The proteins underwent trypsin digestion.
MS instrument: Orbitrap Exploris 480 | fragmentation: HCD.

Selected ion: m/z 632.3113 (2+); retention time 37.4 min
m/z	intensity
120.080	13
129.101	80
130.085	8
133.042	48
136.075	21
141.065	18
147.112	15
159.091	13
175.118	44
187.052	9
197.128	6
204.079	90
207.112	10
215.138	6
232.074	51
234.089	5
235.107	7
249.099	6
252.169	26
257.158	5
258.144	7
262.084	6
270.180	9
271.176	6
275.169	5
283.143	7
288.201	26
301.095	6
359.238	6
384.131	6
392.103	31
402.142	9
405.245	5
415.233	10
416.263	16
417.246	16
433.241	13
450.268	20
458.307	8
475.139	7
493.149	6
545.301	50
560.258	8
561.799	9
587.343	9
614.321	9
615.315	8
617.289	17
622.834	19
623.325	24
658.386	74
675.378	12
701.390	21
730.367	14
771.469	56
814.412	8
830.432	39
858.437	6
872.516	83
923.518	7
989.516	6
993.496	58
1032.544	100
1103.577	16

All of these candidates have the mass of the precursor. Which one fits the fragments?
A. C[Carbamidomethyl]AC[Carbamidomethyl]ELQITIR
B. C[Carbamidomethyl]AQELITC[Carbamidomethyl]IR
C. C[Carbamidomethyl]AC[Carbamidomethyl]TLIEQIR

C = C[Carbamidomethyl]AC[Carbamidomethyl]TLIEQIR.

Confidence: 0.99
Annotation: 175.118 [y1]; 288.201 [y2]; 416.263 [y3]; 545.301 [y4]; 658.386 [y5]; 771.469 [y6]; 872.516 [y7]; 1032.544 [y8]; 1103.577 [y9]; 232.074 [b2]; 392.103 [b3]; 493.149 [b4]; 271.176 [y2-NH3]; 475.139 [b4-H2O]; 133.042 [a1]; 204.079 [a2]; 197.128 [int TL-H2O]; 215.138 [int TL]; 234.089 [int C[Carbamidomethyl]T-CO]; 262.084 [int C[Carbamidomethyl]T]